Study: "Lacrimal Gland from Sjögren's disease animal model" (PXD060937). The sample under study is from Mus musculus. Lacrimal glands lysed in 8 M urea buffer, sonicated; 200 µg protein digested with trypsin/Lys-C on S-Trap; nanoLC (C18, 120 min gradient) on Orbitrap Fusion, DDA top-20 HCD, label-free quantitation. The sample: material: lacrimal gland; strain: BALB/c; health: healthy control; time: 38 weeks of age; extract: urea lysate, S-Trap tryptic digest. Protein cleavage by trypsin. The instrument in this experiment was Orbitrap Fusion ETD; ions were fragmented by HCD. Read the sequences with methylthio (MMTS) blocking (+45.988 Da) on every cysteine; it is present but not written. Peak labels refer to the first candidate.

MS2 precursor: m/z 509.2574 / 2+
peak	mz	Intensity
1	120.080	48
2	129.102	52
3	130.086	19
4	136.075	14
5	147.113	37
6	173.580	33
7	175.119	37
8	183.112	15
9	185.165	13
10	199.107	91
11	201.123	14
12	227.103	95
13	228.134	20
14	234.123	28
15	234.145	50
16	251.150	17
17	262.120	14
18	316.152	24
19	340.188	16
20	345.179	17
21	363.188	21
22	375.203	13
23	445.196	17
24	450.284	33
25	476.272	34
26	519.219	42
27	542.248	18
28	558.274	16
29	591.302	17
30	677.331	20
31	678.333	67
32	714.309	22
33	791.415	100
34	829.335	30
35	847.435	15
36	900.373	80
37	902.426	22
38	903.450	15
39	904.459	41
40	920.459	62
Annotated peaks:
- y(1)+ +K, 147.11
- y(2)+ +S, 234.15
- y(3)+ +E, 363.19
- y(4)+ +L, 476.27
- y(5)+ +D, 591.30
- y(6)+ +S, 678.33
- y(7)+ +L, 791.42
- y(8)+ +E, 920.46
- b(2)+ +PE, 227.10
- b(3)+ +L, 340.19
- b(5)+ +SD, 542.25
- y(1)-H2O+, 129.10
- y(1)-NH3+, 130.09
- y(3)-H2O+, 345.18
- a(2)+, 199.11
- internal LS-H2O, 183.11
- internal LS, 201.12
- internal LSD, 316.15
- internal ELSD, 445.20
Leading candidate: PELSDLESK, probability 99%
Modifications: none | Backbone bonds with an ion: 8 of 8 | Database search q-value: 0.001 | Protein's organism: Mus musculus | Specificity: one end was not made by the enzyme | Residues the ladder does not order: none